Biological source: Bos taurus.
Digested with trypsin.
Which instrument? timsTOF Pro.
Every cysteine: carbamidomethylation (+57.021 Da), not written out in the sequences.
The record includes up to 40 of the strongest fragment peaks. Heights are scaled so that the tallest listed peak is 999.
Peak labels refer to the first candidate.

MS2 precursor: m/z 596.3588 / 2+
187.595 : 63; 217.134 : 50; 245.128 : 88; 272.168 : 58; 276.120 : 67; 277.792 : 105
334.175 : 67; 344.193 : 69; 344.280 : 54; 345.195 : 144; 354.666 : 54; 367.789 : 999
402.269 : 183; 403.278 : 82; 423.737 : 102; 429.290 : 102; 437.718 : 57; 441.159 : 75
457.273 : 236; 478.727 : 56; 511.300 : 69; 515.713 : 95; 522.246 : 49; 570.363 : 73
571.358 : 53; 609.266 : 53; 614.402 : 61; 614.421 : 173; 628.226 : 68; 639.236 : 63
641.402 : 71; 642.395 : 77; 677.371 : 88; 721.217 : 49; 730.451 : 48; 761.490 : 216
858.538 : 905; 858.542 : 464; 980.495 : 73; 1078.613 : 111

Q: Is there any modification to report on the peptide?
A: No modification to report.

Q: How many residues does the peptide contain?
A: 11 residues long.

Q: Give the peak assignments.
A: {"b3": 334.175, "int PFV": 344.193, "y4": 402.269, "y9^2": 511.300, "int PFVII": 570.363, "y6": 614.421, "int PFVIIA": 641.402, "y7": 761.490, "y8": 858.542}

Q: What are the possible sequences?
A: LGYPFVIIAAK - 0.99

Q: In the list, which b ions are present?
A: b3.

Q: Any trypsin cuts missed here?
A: No, none.